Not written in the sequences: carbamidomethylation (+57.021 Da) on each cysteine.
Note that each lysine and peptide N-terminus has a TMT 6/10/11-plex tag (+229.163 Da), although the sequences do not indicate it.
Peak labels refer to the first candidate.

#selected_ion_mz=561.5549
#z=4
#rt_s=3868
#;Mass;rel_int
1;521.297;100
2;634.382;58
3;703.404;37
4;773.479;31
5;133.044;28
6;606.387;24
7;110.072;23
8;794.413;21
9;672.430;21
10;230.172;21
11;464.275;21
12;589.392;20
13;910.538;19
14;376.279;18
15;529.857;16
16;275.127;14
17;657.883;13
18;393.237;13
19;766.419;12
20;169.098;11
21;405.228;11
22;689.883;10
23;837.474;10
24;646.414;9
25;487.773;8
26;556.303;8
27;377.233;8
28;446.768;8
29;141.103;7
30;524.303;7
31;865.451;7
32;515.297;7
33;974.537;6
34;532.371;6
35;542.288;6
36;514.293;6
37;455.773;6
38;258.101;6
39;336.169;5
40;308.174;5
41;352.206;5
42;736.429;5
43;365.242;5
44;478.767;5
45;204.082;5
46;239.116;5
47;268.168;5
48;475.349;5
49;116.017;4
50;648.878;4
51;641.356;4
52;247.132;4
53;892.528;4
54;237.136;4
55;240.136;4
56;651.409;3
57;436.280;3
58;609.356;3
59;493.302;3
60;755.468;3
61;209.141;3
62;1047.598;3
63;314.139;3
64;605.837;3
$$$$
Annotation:
376.279,y_1 +K
475.349,y_2 +V
532.371,y_3 +G
589.392,y_4 +G
736.429,y_5 +M(ox)
837.474,y_6 +T
974.537,y_7 +H
487.773,y_7++
556.303,y_8++ +H
605.837,y_9++ +V
641.356,y_10++ +A
689.883,y_11++ +P
393.237,b_1 +Y
464.275,b_2 +A
521.297,b_3 +G
634.382,b_4 +L
794.413,b_5 +C
865.451,b_6 +A
672.430,y_5-CH4SO
773.479,y_6-CH4SO
910.538,y_7-CH4SO
455.773,y_7-CH4SO++
478.767,y_7-H2O++
1047.598,y_8-CH4SO
524.303,y_8-CH4SO++
609.356,y_10-CH4SO++
657.883,y_11-CH4SO++
365.242,a_1
436.280,a_2
493.302,a_3
606.387,a_4
766.419,a_5
141.103,int. AP-CO
169.098,int. AP
209.141,int. VH-CO
237.136,int. VH
239.116,int. HT
240.136,int. APA
247.132,int. HH-CO
268.168,int. PAV
275.127,int. HH
308.174,int. AVH
405.228,int. PAVH
542.288,int. PAVHH
110.072,Imm-H
133.044,Imm-C(cam)
230.172,tag ion
What it could be: {"YAGLCAPAVHHTM(ox)GGVK": "99%"}
Molecular formula: C93[13C]8H161N25[15N]2O26S2 | Theoretical neutral mass: 2242.1757 Da | Error: +6.6 ppm | Share of listed intensity explained: 83% | Bonds covered: 16 of 16 | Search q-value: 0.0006 | Protein's organism: Desulfitobacterium hafniense | Neutral mass: 2242.190 Da | Termini: one end was not made by the enzyme | Stretches of unproven order: none

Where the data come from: The sample was taken from Desulfitobacterium hafniense DCB-2. enzyme=trypsin. The peptide ions were fragmented by HCD; the mass spectrometer was Orbitrap Fusion Lumos.